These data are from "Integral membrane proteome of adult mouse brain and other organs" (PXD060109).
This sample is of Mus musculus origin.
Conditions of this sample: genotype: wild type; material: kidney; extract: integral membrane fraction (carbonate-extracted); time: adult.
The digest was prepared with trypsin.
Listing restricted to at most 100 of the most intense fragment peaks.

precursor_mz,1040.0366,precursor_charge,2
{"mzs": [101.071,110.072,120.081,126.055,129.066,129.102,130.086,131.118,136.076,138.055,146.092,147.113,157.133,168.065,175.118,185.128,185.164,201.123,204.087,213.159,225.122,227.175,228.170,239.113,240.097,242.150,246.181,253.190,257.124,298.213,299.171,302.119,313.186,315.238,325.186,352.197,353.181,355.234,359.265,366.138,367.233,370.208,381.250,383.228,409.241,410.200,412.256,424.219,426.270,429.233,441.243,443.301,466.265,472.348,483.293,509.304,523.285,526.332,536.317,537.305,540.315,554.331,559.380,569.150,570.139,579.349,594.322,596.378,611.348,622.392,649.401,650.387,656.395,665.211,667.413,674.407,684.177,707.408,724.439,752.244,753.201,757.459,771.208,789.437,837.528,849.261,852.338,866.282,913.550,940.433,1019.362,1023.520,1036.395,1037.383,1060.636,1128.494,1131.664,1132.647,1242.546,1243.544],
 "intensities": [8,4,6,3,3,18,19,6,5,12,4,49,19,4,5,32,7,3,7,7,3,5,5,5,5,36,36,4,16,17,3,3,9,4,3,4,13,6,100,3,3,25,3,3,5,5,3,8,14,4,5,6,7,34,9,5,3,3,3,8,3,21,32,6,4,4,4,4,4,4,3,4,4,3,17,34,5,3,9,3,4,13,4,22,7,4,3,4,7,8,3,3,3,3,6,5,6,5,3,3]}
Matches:
  AILQQLGLNSTC[Trioxidation]DDSILVK: 90%
Mods: trioxidation on C12; Elemental formula: C87H151N23O33S; Calculated monoisotopic mass: 2078.0565 Da; Precursor error: +1.0 ppm; Intensity explained: 69%; Cleavages seen: 15 of 18; From protein: Hexokinase-1 (Hk1, P17710); Position in protein: 858-876; Stretches of unproven order: A1-I2, N9-T11
Peak annotations:
| m/z | ion |
|---|---|
| 101.071 | Imm-Q |
| 129.102 | y(1)-H2O |
| 130.086 | y(1)-NH3 |
| 147.113 | y(1) |
| 157.133 | a(2) |
| 185.128 | b(2) |
| 185.164 | internal LV-CO |
| 201.123 | internal SI |
| 213.159 | internal LV |
| 227.175 | internal IL |
| 228.170 | y(2)-H2O |
| 242.150 | internal LQ |
| 246.181 | y(2) |
| 257.124 | internal QQ |
| 298.213 | b(3) |
| 299.171 | internal QLG |
| 355.234 | internal ILQ |
| 359.265 | y(3) |
| 370.208 | internal LQQ |
| 409.241 | b(4)-NH3 |
| 412.256 | internal QLGL |
| 426.270 | b(4) |
| 429.233 | internal DSIL |
| 472.348 | y(4) |
| 483.293 | internal ILQQ |
| 526.332 | a(5) |
| 536.317 | b(5)-H2O |
| 537.305 | b(5)-NH3 |
| 554.331 | b(5) |
| 559.380 | y(5) |
| 649.401 | b(6)-H2O |
| 650.387 | b(6)-NH3 |
| 656.395 | y(6)-H2O |
| 667.413 | b(6) |
| 674.407 | y(6) |
| 707.408 | b(7)-NH3 |
| 724.439 | b(7) |
| 789.437 | y(7) |
| 940.433 | y(8) |
| 1242.546 | y(11) |
| 1243.544 | y(11) iso1 |